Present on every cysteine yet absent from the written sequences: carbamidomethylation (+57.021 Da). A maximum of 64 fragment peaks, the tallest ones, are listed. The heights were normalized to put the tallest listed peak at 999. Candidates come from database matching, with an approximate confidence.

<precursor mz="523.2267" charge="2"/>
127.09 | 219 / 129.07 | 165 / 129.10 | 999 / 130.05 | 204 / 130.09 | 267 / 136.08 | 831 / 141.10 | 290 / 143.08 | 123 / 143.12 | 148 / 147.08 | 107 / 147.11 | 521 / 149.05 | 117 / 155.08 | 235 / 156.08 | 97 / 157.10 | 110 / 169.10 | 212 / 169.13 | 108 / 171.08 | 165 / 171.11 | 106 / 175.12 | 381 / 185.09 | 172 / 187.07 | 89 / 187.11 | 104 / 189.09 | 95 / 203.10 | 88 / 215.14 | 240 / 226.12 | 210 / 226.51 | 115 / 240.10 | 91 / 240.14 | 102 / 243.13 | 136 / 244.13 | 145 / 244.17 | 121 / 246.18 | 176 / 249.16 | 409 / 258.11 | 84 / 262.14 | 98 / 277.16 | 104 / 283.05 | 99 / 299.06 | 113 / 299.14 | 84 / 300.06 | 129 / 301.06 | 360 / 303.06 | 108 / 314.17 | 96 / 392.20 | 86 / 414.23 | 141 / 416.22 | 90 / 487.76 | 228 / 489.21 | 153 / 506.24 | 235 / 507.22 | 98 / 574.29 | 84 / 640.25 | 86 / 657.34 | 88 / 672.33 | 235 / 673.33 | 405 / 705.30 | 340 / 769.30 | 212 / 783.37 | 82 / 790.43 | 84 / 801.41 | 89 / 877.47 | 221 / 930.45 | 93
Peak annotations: imm Y (136.08), a2 (249.16), y1 (175.12), y6-CH4SO (705.30), y6 (769.30), b2 (277.16), y5 (640.25)
Candidates, best first:
#1 YLECSAM[Oxidation]R (90%)
Modified residues: oxidation on M7
Precursor mass error: +1.9 ppm
Intensity explained: 20%
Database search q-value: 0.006
Neutral mass: 1044.439 Da
Stretches of unproven order: Y1-L2, C4-M7

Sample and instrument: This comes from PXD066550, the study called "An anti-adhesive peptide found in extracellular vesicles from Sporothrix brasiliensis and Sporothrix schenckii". The biological source of the sample is Sporothrix sp. Extracellular vesicles were isolated from two sporotrichosis agents, Sporothrix brasiliensis and Sporothrix schenckii, grown on solid medium, and their protein cargo was characterised by label-free proteomics to find shared and species-specific components. Three biological replicates per species were run, mostly in technical duplicate. Digestion protease: trypsin. Instrument = Orbitrap Exploris 480; fragmentation = HCD.